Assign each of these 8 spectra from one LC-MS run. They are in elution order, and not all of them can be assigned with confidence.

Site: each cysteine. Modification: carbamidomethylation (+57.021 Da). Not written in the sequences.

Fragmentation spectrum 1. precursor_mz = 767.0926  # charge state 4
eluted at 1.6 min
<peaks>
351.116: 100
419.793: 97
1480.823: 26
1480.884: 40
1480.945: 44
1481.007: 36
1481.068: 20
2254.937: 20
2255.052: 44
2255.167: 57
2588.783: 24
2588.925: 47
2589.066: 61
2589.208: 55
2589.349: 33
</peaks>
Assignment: unidentified
Neutral mass: 3064.341 Da

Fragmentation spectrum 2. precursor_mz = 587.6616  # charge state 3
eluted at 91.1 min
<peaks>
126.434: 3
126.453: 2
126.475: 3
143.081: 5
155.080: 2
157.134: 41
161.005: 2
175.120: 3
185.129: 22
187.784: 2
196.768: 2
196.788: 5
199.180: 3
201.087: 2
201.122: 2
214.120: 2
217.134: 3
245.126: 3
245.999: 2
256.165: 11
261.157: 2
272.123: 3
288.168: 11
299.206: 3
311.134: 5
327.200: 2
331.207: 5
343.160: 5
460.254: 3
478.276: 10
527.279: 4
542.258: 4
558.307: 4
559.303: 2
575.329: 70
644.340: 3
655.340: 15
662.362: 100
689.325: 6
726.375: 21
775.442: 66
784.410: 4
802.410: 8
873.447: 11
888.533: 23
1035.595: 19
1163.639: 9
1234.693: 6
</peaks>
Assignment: not identified
Neutral mass: 1759.963 Da

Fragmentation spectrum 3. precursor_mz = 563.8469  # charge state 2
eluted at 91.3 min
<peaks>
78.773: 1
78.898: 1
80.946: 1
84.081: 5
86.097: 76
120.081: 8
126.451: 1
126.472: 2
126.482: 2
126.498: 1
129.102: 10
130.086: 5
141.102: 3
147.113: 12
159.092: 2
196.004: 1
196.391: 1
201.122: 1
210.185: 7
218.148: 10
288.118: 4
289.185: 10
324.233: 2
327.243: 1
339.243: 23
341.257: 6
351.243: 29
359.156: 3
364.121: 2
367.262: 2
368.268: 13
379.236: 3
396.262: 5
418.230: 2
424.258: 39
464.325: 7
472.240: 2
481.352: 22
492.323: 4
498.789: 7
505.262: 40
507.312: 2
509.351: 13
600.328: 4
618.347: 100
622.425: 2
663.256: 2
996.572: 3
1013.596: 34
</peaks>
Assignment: unknown
Neutral mass: 1125.679 Da

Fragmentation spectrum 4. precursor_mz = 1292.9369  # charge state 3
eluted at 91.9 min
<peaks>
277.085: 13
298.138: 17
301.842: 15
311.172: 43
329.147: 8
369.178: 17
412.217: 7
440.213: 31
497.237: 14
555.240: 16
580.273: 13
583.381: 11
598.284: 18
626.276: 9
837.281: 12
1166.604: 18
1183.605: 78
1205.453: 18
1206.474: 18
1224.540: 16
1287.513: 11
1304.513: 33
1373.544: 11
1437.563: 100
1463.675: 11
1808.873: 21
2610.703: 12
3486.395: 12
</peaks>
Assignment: unidentified
Neutral mass: 3875.789 Da

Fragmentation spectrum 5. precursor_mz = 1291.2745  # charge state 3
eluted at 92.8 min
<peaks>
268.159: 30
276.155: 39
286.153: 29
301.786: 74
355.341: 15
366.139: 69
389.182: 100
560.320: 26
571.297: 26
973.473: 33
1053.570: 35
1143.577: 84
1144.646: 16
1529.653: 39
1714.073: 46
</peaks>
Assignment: no confident match
Neutral mass: 3870.802 Da

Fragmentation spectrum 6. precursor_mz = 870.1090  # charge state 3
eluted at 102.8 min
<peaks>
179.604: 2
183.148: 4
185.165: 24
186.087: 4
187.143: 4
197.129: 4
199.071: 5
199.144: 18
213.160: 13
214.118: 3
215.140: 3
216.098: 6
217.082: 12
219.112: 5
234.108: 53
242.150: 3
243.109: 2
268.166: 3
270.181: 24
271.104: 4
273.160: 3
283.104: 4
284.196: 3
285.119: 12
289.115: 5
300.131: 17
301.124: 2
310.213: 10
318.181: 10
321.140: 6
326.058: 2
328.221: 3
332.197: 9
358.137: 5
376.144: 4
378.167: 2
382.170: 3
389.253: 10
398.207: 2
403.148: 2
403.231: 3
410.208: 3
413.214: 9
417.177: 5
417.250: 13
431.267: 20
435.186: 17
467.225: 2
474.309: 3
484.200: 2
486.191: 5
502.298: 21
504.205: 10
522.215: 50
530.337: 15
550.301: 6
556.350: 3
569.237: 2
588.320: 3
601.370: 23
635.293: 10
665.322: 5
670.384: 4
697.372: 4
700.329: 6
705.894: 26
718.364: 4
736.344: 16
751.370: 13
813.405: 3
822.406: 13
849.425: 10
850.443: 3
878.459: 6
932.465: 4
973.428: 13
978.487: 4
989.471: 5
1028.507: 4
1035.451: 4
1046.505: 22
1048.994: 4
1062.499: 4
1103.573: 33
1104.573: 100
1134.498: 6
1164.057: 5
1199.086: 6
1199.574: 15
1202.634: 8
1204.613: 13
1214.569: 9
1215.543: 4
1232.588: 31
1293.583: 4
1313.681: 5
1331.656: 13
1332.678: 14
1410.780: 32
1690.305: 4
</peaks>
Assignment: unidentified
Neutral mass: 2607.305 Da
Several fragments fit a peptide of similar m/z: VLANDTCDFLQKVPEVIDEVFR [z=3] - 213.160 b2, 284.196 b3, 550.301 y4, 665.322 y5, 1103.573 y9, 1202.634 y10

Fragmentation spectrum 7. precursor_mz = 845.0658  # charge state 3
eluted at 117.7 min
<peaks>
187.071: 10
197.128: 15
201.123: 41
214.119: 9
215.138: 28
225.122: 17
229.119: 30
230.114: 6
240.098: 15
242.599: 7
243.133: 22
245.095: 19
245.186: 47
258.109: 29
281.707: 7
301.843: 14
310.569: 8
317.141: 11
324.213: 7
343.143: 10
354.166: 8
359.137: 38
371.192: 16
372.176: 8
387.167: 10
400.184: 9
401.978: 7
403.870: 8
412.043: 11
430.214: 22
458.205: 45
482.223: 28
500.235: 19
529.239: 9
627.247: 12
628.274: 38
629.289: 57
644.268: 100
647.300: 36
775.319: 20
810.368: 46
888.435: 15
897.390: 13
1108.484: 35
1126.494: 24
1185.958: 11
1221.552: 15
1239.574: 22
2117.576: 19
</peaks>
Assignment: unassigned
Neutral mass: 2532.176 Da

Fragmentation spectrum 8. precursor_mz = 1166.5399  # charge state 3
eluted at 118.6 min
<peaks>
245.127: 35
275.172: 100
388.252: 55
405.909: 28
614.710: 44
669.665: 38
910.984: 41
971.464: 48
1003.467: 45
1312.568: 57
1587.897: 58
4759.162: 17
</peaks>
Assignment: none found
Neutral mass: 3496.598 Da

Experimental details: The sample material stems from Sordaria macrospora. Recorded for this sample: strain: R19027 (wild type); genotype: wild type; genome: PRJNA391581; material: mycelium; time: 7 days; medium: BMM liquid medium; method: trypsin digestion, pH 8. The peptides result from digestion with trypsin.